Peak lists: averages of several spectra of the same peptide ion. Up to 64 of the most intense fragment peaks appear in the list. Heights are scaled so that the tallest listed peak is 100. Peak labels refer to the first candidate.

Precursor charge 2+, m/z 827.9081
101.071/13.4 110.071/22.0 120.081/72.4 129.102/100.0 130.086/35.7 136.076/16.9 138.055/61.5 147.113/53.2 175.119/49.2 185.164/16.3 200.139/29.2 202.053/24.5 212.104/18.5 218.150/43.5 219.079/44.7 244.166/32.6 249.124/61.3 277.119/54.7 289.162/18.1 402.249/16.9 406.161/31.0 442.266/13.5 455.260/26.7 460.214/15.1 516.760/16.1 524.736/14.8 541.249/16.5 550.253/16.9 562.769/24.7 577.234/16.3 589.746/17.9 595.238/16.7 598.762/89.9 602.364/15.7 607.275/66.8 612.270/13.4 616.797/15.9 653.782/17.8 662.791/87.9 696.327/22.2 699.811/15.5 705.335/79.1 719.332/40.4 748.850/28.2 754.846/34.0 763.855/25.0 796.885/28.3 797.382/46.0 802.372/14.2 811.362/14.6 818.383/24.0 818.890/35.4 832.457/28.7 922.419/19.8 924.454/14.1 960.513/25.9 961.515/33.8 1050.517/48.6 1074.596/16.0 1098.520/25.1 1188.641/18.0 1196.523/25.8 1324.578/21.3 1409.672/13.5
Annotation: 147.11: y1 +K, 218.15: y2 +A, 1050.52: y9, 277.12: b2 +FE, 406.16: b3 +E, 541.25: b9++, 1196.52: b10 +D, 598.76: b10++, 1324.58: b11 +Q, 662.79: b11++, 719.33: b12++ +L, 754.85: b13++ +A, 129.10: y1-H2O, 130.09: y1-NH3, 200.14: y2-H2O, 442.27: y4-NH3, 516.76: y9-H2O++, 653.78: b11-H2O++, 249.12: a2, 818.89: p-H2O++, 101.07: imm(Q), 120.08: imm(F)
Sequence: FEEAKPVLEDQLAK with a potassium ion in place of a proton (+37.956 Da); the site is not settled
Conf.: 0.99
Alternative assignments: nothing close
Source protein: TraT complement resistance protein (traT, P13979)

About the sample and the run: The sample is from Escherichia coli. The technique used to fragment the peptides was HCD.